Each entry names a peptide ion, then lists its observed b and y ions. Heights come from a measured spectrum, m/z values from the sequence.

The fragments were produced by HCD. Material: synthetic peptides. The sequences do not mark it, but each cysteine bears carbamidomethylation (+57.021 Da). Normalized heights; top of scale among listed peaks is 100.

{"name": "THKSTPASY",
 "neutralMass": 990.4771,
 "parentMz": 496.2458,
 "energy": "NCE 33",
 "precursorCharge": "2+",
 "peak_list": [[182.081,98,"y1"],[239.114,62,"b2"],[269.113,100,"y2"],[362.193,12,"b7(2+)"],[405.709,29,"b8(2+)"],[437.203,20,"y4"],[454.241,17,"b4"],[555.289,13,"b5"],[723.378,22,"b7"],[753.378,38,"y7"],[810.410,23,"b8"]]}

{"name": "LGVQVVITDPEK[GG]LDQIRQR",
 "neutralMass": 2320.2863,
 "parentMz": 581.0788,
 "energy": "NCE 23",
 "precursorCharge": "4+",
 "peak_list": [[171.113,22,"b2"],[270.181,11,"b3"],[398.240,14,"b4"],[466.260,100,"y10(3+)"],[497.308,14,"b5"],[504.602,10,"y11(3+)"],[538.285,15,"y12(3+)"],[575.980,31,"y13(3+)"],[585.839,9,"y8(2+)"],[596.377,19,"b6"],[609.002,22,"y14(3+)"],[642.025,31,"y15(3+)"],[684.711,22,"y16(3+)"],[698.886,62,"y10(2+)"],[709.461,13,"b7"],[736.741,38,"y18(3+)"],[756.400,22,"y11(2+)"],[806.924,56,"y12(2+)"],[863.466,29,"y13(2+)"],[913.000,19,"y14(2+)"],[925.535,15,"b9"],[962.534,19,"y15(2+)"]]}

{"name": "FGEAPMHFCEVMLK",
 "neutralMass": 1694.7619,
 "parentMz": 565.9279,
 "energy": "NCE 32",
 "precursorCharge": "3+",
 "peak_list": [[147.113,78,"y1"],[205.097,82,"b2"],[260.197,71,"y2"],[334.140,24,"b3"],[385.668,2,"b7(2+)"],[391.237,27,"y3"],[405.177,7,"b4"],[490.306,14,"y4"],[502.230,2,"b5"],[532.257,64,"y8(2+)"],[597.777,17,"y9(2+)"],[619.348,7,"y5"],[646.303,100,"y10(2+)"],[681.822,60,"y11(2+)"],[746.343,13,"y12(2+)"],[770.329,7,"b7"],[774.854,77,"y13(2+)"],[779.379,22,"y6"],[926.447,35,"y7"],[1063.506,24,"y8"],[1194.547,10,"y9"],[1206.471,2,"b10"],[1291.600,11,"y10"],[1305.539,2,"b11"]]}

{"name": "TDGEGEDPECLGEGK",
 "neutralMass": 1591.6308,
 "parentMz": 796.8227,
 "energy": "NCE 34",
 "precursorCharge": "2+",
 "peak_list": [[147.113,6,"y1"],[204.134,34,"y2"],[217.082,45,"b2"],[274.103,35,"b3"],[333.177,9,"y3"],[390.198,50,"y4"],[403.146,7,"b4"],[445.208,9,"y8(2+)"],[503.282,28,"y5"],[589.210,3,"b6"],[663.313,33,"y6"],[704.237,3,"b7"],[792.356,9,"y7"],[889.408,100,"y8"],[1004.435,19,"y9"],[1133.478,3,"y10"],[1190.499,19,"y11"],[1319.542,1,"y12"],[1376.563,3,"y13"]]}

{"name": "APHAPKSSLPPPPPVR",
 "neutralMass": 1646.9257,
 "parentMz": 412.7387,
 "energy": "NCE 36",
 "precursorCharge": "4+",
 "peak_list": [[169.097,5,"b2"],[175.119,29,"y1"],[234.650,3,"y4(2+)"],[274.187,2,"y2"],[283.176,3,"y5(2+)"],[301.674,3,"b6(2+)"],[306.156,12,"b3"],[331.703,2,"y6(2+)"],[345.190,5,"b7(2+)"],[371.240,45,"y3"],[377.193,19,"b4"],[388.706,6,"b8(2+)"],[445.248,81,"b9(2+)"],[468.293,100,"y4"],[474.246,2,"b5"],[480.287,3,"y9(2+)"],[493.775,5,"b10(2+)"],[565.346,51,"y5"],[602.341,6,"b6"],[662.398,8,"y6"],[689.373,4,"b7"],[776.405,2,"b8"]]}

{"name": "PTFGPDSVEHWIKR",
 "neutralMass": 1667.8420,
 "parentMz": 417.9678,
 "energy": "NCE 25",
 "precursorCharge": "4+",
 "peak_list": [[175.119,19,"y1"],[199.108,11,"b2"],[247.150,1,"y5(3+)"],[301.692,2,"y4(2+)"],[303.214,7,"y2"],[323.187,8,"y7(3+)"],[346.176,2,"b3"],[352.198,13,"y8(3+)"],[370.222,31,"y5(2+)"],[403.198,100,"b4"],[416.298,13,"y3"],[422.891,18,"y10(3+)"],[434.743,72,"y6(2+)"],[441.898,2,"y11(3+)"],[484.277,41,"y7(2+)"],[527.793,95,"y8(2+)"],[585.307,73,"y9(2+)"],[602.377,30,"y4"],[615.277,18,"b6"],[633.833,6,"y10(2+)"],[662.344,20,"y11(2+)"],[702.309,5,"b7"],[739.436,11,"y5"],[868.479,10,"y6"]]}

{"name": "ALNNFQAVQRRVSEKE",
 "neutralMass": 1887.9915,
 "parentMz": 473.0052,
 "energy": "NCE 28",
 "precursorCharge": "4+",
 "peak_list": [[148.060,11,"y1"],[185.128,15,"b2"],[276.155,2,"y2"],[299.171,1,"b3"],[443.913,4,"y11(3+)"],[492.935,11,"y12(3+)"],[530.950,25,"y13(3+)"],[565.817,1,"y9(2+)"],[568.964,100,"y14(3+)"],[601.336,15,"y10(2+)"],[606.659,11,"y15(3+)"],[665.365,22,"y11(2+)"],[738.900,29,"y12(2+)"],[795.921,12,"y13(2+)"],[852.942,4,"y14(2+)"],[858.447,2,"b8"]]}

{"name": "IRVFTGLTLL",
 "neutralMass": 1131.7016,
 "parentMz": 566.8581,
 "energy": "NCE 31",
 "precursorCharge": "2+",
 "peak_list": [[132.102,23,"y1"],[245.186,40,"y2"],[270.192,3,"b2"],[337.703,2,"b6(2+)"],[346.234,4,"y3"],[394.245,6,"b7(2+)"],[444.769,23,"b8(2+)"],[501.311,2,"b9(2+)"],[516.339,5,"y5"],[617.387,9,"y6"],[674.398,24,"b6"],[787.482,47,"b7"],[888.530,100,"b8"],[1001.614,29,"b9"]]}

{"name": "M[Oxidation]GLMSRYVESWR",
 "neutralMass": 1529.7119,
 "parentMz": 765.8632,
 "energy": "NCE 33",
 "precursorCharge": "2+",
 "peak_list": [[175.119,100,"y1"],[205.064,19,"b2"],[318.148,41,"b3"],[361.198,11,"y2"],[448.230,100,"y3"],[498.257,30,"y7(2+)"],[541.773,15,"y8(2+)"],[577.273,26,"y4"],[676.341,33,"y5"],[692.346,52,"y11(2+)"],[839.405,52,"y6"],[954.454,11,"b8"],[1083.496,37,"b9"],[1170.528,15,"b10"],[1356.608,11,"b11"]]}

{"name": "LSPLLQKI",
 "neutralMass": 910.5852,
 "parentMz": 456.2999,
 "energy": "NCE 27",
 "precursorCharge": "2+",
 "peak_list": [[132.102,6,"y1"],[201.123,19,"b2"],[260.197,9,"y2"],[356.242,100,"y6(2+)"],[388.255,3,"y3"],[399.758,5,"y7(2+)"],[501.340,13,"y4"],[614.424,8,"y5"],[711.476,32,"y6"],[798.508,8,"y7"]]}

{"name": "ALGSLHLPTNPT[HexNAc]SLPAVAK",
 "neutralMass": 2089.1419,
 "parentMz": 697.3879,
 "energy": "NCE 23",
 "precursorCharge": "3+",
 "peak_list": [[185.128,16,"b2"],[218.150,4,"y2"],[442.266,77,"b5"],[485.308,37,"y5"],[502.780,6,"b10(2+)"],[543.806,6,"y9(2+)"],[551.306,4,"b11(2+)"],[579.325,25,"b6"],[685.424,38,"y7"],[692.409,100,"b7"],[890.509,14,"b9"],[953.518,4,"y17(2+)"],[1004.552,44,"b10"]]}

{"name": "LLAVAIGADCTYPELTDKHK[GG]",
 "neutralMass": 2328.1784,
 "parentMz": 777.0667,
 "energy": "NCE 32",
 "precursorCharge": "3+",
 "peak_list": [[227.175,51,"b2"],[261.156,11,"y1"],[298.213,49,"b3"],[397.281,10,"b4"],[398.215,17,"y2"],[468.318,14,"b5"],[526.310,15,"y3"],[541.285,8,"y8(2+)"],[641.337,6,"y4"],[742.384,12,"y5"],[753.356,13,"y11(2+)"],[810.870,5,"y12(2+)"],[846.388,13,"y13(2+)"],[855.468,8,"y6"],[874.899,39,"y14(2+)"],[931.441,30,"y15(2+)"],[966.493,4,"b18(2+)"],[966.960,28,"y16(2+)"],[1016.494,10,"y17(2+)"],[1052.012,11,"y18(2+)"],[1081.564,100,"y8"],[1244.627,22,"y9"],[1345.682,5,"b13"],[1620.732,5,"y12"]]}

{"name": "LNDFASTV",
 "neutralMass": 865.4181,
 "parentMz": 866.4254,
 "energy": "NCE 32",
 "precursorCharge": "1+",
 "peak_list": [[219.134,6,"y2"],[228.134,25,"b2"],[343.161,100,"b3"],[490.230,9,"b4"],[524.271,1,"y5"],[561.267,9,"b5"],[648.299,1,"b6"],[749.346,1,"b7"]]}